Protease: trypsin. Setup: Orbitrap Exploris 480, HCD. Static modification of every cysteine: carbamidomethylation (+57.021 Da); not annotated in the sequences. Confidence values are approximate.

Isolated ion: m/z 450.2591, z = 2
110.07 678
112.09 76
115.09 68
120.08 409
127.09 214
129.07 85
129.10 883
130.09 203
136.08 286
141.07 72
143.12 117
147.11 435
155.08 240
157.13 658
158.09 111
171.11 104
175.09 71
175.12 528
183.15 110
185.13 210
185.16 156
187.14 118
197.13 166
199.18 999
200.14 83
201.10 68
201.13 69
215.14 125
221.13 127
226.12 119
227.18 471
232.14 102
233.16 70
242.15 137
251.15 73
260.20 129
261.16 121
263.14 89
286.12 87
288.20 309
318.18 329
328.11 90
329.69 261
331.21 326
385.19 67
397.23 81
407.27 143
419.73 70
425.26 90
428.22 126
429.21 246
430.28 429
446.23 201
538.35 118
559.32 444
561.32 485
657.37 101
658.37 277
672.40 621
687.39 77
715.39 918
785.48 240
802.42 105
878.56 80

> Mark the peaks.
175.12 -> y1 +R, 232.14 -> y2 +G, 331.21 -> y3 +V, 430.28 -> y4 +V, 561.32 -> y5 +M, 658.37 -> y6 +P, 329.69 -> y6++, 715.39 -> y7 +G, 185.13 -> b2 +AL, 242.15 -> b3 +G, 158.09 -> y1-NH3, 157.13 -> a2, 286.12 -> int. GPM, 385.19 -> int. GPMV, 112.09 -> immonium R-NH3

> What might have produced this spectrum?
ALGPMVVGR
Estimated confidence: confident
Apparently also in the isolation window: ILILQGNK (2+), giving 147.11 -> y1, 227.18 -> b2, 261.16 -> y2, 318.18 -> y3, 446.23 -> y4, 559.32 -> y5, 672.40 -> y6, 785.48 -> y7